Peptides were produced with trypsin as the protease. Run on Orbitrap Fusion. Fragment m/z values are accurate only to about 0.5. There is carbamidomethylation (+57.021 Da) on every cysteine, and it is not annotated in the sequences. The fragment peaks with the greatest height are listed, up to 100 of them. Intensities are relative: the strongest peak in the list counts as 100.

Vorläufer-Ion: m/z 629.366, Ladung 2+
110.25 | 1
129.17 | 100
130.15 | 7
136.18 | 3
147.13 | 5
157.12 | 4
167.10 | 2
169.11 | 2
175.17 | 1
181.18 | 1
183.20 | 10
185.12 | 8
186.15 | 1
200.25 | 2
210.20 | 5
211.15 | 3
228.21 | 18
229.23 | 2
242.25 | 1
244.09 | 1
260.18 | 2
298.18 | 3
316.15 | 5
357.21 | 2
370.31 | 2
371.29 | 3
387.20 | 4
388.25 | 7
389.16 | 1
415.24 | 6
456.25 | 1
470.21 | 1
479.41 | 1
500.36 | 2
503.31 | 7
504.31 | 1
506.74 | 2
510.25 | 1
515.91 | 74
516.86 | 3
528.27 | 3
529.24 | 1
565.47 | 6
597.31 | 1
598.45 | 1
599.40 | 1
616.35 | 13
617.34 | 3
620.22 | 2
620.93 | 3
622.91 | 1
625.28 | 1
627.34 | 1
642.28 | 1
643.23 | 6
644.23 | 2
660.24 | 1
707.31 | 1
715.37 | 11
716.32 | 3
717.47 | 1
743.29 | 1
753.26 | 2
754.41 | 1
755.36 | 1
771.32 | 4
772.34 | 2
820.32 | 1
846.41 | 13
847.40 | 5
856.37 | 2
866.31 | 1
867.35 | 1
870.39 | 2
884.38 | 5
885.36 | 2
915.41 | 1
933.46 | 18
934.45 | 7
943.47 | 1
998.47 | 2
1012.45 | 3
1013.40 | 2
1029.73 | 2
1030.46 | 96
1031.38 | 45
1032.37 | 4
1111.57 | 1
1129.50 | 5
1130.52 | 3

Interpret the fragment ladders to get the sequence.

The precursor at m/z 629.366, charge 2+, has a neutral mass of 1256.717 Da.

y series read C-terminus first; origin at water plus a proton (19.018):
y1 147.13: +128.11 = K/Q
y2 260.18: +113.05 = L/I
y3 388.25: +128.07 = K/Q
y4 503.31: +115.06 = D
y5 616.35: +113.04 = L/I
y6 715.37: +99.02 = V
y7 846.41: +131.04 = M
y8 933.46: +87.05 = S
y9 1030.46: +97.00 = P
y10 1129.50: +99.04 = V
Delta mass, final y ion to intact peptide (MH+): 128.22 = K/Q

b fragments, read from the N-terminus, starting with one proton (1.007):
b2 228.21: +227.20 = a gap (could be A + R, or K/Q + V, or L/I + N, in either order)
b? 870.39: +642.18 = an open gap
Spacing between the final b ion and MH+ minus water: 369.32 = an open gap

matched_peptide = KVPSMVLDQLK; calculated_mass = 1256.716 Da. Caveat: nothing in these steps tells L from I or K from Q.

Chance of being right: 0.99
Identified fragments: y1 = 147.13, y2 = 260.18, y3 = 388.25, y4 = 503.31, y5 = 616.35, y6 = 715.37, y7 = 846.41, y8 = 933.46, y9 = 1030.46, y9^2 = 515.91, y10 = 1129.50, y10^2 = 565.47, b2 = 228.21, b8 = 870.39, y1-H2O = 129.17, y3-H2O = 370.31, y3-NH3 = 371.29, y9-H2O = 1012.45, b2-H2O = 210.20, a2 = 200.25, y3 13C = 389.16, y4 13C = 504.31, y5 13C = 617.34, y6 13C = 716.32, y7 13C = 847.40, y8 13C = 934.45, y9-H2O 13C = 1013.40, y9 13C = 1031.38, y10 13C = 1130.52